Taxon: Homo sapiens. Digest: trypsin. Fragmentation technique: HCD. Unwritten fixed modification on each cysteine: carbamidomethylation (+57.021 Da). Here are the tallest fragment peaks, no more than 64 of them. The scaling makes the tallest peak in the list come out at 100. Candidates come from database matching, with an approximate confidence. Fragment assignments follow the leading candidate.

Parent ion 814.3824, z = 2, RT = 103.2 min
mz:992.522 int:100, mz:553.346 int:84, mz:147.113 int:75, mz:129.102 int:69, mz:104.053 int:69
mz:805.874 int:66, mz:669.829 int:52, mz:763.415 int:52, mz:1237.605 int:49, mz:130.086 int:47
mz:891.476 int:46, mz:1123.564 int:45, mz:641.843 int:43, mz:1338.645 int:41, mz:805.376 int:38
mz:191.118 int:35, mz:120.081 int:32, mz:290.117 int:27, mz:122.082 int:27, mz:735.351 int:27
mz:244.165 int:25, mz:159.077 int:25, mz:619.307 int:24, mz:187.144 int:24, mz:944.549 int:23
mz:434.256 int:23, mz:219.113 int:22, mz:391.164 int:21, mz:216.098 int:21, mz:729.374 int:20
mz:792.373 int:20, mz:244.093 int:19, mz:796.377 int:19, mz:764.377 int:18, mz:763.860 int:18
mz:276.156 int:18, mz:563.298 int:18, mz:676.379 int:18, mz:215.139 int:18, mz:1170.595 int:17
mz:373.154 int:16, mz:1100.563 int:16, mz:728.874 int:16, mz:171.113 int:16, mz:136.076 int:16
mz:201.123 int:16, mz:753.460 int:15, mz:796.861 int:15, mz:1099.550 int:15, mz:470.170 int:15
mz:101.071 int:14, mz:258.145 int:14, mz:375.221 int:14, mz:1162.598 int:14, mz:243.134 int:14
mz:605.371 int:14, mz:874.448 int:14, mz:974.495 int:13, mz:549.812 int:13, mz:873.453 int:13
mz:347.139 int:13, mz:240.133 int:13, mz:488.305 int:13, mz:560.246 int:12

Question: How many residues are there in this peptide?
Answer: 14 residues in total.

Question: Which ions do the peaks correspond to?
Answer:
ion	m/z
Imm-Q	101.071
Imm-M	104.053
y1-18	129.102
y1-17	130.086
y1	147.113
b2	159.077
internal-SL	201.123
internal-LE-28	215.139
internal-TN	216.098
internal-LE	243.134
b3	290.117
internal-MTN	347.139
b4-18	373.154
b4	391.164
y3	434.256
y4	563.298
y10^2	619.307
y11^2	669.829
y5	676.379
y12^2	735.351
y6	763.415
y13^2	763.860
p-18^2	805.376
p-17^2	805.874
y7-18	873.453
y7-17	874.448
y7	891.476
y8	992.522
y9	1123.564
y10	1237.605
y11	1338.645

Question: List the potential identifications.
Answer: TGMTNMTQSLERMK
Probability correct: 0.99

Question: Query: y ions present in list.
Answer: y1, y3, y4, y5, y6, y7, y8, y9, y10, y11, y12 and y13.